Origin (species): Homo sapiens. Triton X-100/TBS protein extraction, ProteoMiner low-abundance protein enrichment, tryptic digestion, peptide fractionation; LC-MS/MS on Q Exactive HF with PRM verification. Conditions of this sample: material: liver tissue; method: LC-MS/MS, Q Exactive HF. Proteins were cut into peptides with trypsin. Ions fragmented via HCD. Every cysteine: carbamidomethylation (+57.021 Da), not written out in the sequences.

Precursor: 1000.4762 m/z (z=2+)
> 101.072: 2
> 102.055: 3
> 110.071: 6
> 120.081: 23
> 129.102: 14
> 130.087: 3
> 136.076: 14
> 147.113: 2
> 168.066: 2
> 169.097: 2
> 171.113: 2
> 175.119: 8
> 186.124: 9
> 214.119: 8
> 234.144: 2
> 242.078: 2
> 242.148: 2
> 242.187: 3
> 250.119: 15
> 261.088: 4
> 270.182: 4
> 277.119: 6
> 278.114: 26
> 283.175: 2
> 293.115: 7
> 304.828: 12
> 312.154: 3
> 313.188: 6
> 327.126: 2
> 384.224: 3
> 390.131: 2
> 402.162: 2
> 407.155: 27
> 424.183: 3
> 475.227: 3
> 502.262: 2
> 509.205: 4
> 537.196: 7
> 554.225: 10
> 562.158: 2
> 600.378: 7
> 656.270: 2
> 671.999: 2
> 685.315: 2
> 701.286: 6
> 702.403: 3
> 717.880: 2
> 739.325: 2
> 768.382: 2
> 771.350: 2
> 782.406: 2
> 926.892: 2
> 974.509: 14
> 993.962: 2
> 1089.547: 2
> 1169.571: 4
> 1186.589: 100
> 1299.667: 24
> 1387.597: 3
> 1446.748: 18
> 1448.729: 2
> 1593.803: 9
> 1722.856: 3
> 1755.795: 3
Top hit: NYEFFLPDNMEALQIR
Reliability: 90%
Formula: C91H134N22O27S
Monoisotopic mass: 1998.9509 Da
Matched intensity: 74%
Cleavages seen: 9 of 15
From protein: 6-phosphofructo-2-kinase/fructose-2,6-bisphosphatase 1 (PFKFB1, P16118)
Protein positions: 90-105
Species: Homo sapiens
Measured neutral mass: 1998.938 Da
Fragment matches: 101.07 = immonium Q, 102.06 = immonium E, 120.08 = immonium F, 136.08 = immonium Y, 175.12 = y1, 242.15 = int LQ, 250.12 = a2, 261.09 = b2-17, 277.12 = int EF, 278.11 = b2, 293.12 = int YE, 313.19 = int ALQ, 390.13 = b3-17, 407.16 = b3, 424.18 = int EFF, 537.20 = b4-17, 554.23 = b4, 600.38 = y5, 701.29 = b5, 974.51 = y8, 1089.55 = y9, 1169.57 = y10-17, 1186.59 = y10, 1299.67 = y11, 1446.75 = y12, 1593.80 = y13, 1722.86 = y14